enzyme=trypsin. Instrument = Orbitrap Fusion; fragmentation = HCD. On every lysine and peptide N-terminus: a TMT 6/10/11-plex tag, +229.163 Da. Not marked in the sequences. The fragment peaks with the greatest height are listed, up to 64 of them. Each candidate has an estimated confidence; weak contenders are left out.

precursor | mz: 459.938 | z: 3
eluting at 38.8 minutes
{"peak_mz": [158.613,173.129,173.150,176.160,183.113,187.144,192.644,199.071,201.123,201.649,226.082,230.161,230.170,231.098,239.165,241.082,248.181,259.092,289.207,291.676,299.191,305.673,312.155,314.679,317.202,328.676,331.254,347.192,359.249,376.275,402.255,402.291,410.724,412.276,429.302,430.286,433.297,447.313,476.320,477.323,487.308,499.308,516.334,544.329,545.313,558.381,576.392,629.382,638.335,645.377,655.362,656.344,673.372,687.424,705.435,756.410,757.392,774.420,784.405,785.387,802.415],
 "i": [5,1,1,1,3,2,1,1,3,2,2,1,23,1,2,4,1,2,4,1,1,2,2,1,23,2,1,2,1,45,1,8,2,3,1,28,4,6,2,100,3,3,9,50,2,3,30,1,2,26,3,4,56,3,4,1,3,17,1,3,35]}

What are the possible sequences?
SLNEEVTK
Probability: 0.99
Close rivals: none

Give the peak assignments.
int. VT-CO at 173.129 | int. VT-H2O at 183.113 | int. VT at 201.123 | y2-H2O^2 at 230.161 | cleaved tag at 230.170 | int. EE-CO at 231.098 | y2^2 at 239.165 | int. EE-H2O at 241.082 | int. EE at 259.092 | a1 at 289.207 | b1 at 317.202 | y1-NH3 at 359.249 | y1 at 376.275 | a2 at 402.291 | b2-H2O at 412.276 | b2 at 430.286 | y2 at 477.323 | a3 at 516.334 | b3 at 544.329 | y3-H2O at 558.381 | y3 at 576.392 | a4 at 645.377 | b4-H2O at 655.362 | b4-NH3 at 656.344 | b4 at 673.372 | y4-H2O at 687.424 | y4 at 705.435 | a5 at 774.420 | b5-H2O at 784.405 | b5-NH3 at 785.387 | b5 at 802.415

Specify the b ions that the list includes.
b1, b2, b3, b4 and b5.

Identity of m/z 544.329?
The ion at m/z 544.329 is b3, corresponding to the first 3 residues (SLN), charge 1+.